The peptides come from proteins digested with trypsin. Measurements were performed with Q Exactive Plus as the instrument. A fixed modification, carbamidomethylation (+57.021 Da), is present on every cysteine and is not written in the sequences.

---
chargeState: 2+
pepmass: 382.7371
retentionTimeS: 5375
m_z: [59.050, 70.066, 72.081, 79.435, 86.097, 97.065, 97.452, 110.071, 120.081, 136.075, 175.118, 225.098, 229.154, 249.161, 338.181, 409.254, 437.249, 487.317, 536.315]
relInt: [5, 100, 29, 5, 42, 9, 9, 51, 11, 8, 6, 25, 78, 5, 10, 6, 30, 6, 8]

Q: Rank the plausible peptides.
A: HSIVVPL, strong

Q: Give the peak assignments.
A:
* 229.15 = y2
* 225.10 = b2
* 338.18 = b3
* 437.25 = b4
* 536.32 = b5
* 409.25 = a4
* 70.07 = immonium P
* 72.08 = immonium V
* 86.10 = immonium L/I
* 110.07 = immonium H

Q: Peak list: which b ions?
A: b2, b3, b4 and b5.

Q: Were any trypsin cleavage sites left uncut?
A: Zero.